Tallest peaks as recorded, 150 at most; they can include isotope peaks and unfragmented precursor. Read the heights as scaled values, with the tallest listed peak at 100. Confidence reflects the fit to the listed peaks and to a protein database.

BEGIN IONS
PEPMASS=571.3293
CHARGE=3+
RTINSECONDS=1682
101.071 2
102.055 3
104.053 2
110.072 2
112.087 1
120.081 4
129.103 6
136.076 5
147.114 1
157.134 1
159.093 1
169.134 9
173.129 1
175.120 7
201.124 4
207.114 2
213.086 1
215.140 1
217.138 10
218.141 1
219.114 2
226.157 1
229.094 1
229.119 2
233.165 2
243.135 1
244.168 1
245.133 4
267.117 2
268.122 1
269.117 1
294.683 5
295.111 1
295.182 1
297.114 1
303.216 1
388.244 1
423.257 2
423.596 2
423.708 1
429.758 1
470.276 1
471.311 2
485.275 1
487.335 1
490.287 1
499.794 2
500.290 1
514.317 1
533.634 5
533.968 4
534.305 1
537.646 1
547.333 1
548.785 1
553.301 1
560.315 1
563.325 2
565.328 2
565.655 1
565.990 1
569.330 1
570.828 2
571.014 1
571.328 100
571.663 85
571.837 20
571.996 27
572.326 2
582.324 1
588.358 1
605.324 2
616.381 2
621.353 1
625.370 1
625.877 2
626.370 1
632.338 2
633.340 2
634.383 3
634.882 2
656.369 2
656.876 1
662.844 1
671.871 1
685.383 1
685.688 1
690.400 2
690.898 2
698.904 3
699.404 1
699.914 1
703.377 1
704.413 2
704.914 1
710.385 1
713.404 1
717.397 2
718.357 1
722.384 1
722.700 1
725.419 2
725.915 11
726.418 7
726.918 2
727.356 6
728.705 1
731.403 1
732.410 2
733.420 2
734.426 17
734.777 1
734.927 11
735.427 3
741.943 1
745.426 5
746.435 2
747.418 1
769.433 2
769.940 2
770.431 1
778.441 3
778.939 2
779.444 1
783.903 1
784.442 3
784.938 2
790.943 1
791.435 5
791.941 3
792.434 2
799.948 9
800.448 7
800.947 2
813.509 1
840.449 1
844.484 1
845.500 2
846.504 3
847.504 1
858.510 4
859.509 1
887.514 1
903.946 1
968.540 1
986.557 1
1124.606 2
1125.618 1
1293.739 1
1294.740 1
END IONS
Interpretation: LMAELRPLAESLGRR
Reliability: 0.99
Mods: none
Explained intensity: 68%
Bonds covered: 9 of 14
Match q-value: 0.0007
From protein: 3-deoxy-D-arabinoheptulosonate-7-phosphate synthase (SAMN02745219_02015, A0A1M6HH68)
Protein positions: 257-271
Precursor neutral mass: 1710.966 Da
Residues whose order the peaks leave open: L5-R6, P7-A9, S11-L12, G13-R14
Peaks accounted for: 102.055 (Imm-E) | 104.053 (Imm-M) | 112.087 (Imm-R-NH3) | 173.129 (internal SL-CO) | 175.120 (y1) | 201.124 (internal SL) | 215.140 (internal EL-CO) | 217.138 (a2) | 218.141 (a2 M+1) | 243.135 (internal EL) | 245.133 (b2) | 294.683 (y5++) | 295.182 (y5++ M+1) | 388.244 (y3) | 470.276 (internal AELR) | 499.794 (y9++) | 533.634 (y14+++) | 533.968 (y14+++ M+1) | 534.305 (y14+++ M+2) | 565.328 (p-H2O+++) | 565.655 (p-NH3+++) | 565.990 (p-NH3+++ M+1) | 569.330 (y10-NH3++) | 571.328 (p+++) | 571.663 (p+++ M+1) | 571.996 (p+++ M+2) | 572.326 (p+++ M+3) | 588.358 (y5) | 625.877 (y11-NH3++) | 634.383 (y11++) | 634.882 (y11++ M+1) | 690.400 (y12-NH3++) | 690.898 (y12-NH3++ M+1) | 698.904 (y12++) | 699.404 (y12++ M+1) | 717.397 (y6) | 725.419 (y13-H2O++) | 725.915 (y13-NH3++) | 726.418 (y13-NH3++ M+1) | 726.918 (y13-NH3++ M+2) | 734.426 (y13++) | 734.927 (y13++ M+1) | 735.427 (y13++ M+2) | 769.433 (b14++) | 769.940 (b14++ M+1) | 790.943 (y14-H2O++) | 791.435 (y14-NH3++) | 791.941 (y14-NH3++ M+1) | 799.948 (y14++) | 800.448 (y14++ M+1) | 800.947 (y14++ M+2) | 1124.606 (b10) | 1125.618 (b10 M+1)

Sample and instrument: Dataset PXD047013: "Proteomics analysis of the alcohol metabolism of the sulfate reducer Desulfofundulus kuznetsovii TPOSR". Organism(s): Desulfofundulus sp. TPOSR. Cell pellets sonicated in Tris-HCl, reduced (DTT), denatured (urea), alkylated (acrylamide), protein aggregation capture on magnetic beads, trypsin digestion, C8 cleanup; nanoLC C18 50 min gradient, Orbitrap Exploris 480 MS/MS, label-free quantification. Sample conditions: strain: TPOSR (DSM 110707); genome: GCF_011393055.1; material: cells; treatment: lactate (20 mM) as electron donor; time: mid-exponential phase. The protease here was trypsin. The spectra come from Orbitrap Exploris 480, and fragmentation was by HCD.